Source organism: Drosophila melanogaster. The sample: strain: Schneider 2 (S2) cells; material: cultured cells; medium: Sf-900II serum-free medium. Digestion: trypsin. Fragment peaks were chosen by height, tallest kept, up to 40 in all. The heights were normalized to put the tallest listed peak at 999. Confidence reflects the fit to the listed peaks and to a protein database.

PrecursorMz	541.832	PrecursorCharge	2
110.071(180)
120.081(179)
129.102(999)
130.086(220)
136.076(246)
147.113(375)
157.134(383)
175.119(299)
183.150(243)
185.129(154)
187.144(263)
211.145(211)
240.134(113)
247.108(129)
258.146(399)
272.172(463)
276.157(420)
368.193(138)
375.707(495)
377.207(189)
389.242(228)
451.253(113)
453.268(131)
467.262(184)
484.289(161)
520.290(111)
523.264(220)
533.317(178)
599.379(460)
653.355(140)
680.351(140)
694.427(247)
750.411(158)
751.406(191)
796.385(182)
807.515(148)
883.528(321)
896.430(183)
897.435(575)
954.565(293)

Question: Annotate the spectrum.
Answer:
  147.113 y1 +K
  276.157 y2 +E
  389.242 y3 +L
  599.379 y5 +PI
  883.528 y8 +ANV
  954.565 y9 +A
  484.289 b5
  694.427 b7 +PI
  807.515 b8 +L
  129.102 y1-H2O
  130.086 y1-NH3
  258.146 y2-H2O
  368.193 b4-NH3
  467.262 b5-NH3
  533.317 precursor-NH3²⁺

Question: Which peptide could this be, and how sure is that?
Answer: KAANVPILEK (prob. 99%)

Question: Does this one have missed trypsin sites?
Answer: After K1; 1 in total.